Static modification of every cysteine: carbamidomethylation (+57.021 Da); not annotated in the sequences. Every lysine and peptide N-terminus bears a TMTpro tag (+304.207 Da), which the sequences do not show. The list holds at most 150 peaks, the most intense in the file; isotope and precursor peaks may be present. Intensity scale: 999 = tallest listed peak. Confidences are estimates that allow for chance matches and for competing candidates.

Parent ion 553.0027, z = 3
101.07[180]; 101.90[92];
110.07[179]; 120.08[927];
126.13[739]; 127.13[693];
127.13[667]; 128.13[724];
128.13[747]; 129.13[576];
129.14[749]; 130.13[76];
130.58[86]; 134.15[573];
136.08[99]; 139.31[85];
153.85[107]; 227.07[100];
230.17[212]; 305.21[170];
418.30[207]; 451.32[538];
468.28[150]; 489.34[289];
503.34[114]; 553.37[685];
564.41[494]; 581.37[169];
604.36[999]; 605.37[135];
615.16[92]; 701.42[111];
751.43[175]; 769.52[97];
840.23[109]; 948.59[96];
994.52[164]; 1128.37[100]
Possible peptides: {"IADFQDVLK": "high"}
Mods: only the fixed ones; Matched intensity: 79%; Backbone bonds with an ion: 7 of 8; Protein: TBC1 domain family member 13 (Tbc1d13, Q8R3D1); Measured neutral mass: 1655.986 Da; Residues whose order the peaks leave open: Q5-D6
Assignments: Q immonium (101.07); F immonium (120.08); reporter ion (126.13); reporter ion (127.13); reporter ion (127.13); reporter ion (128.13); reporter ion (128.13); reporter ion (129.13); reporter ion (129.14); reporter ion (130.13); reporter ion (134.15); whole tag (305.21); b1 (418.30); y1 (451.32); b2 (489.34); y2 (564.41); b3 (604.36); b3 M+1 (605.37); b4 (751.43); b6 (994.52)

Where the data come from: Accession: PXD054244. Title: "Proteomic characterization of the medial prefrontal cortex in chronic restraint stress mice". The biological source of the sample is Mus musculus. Sample details: material: medial prefrontal cortex. Digestion enzyme: trypsin. MS/MS acquired on Orbitrap Fusion Lumos.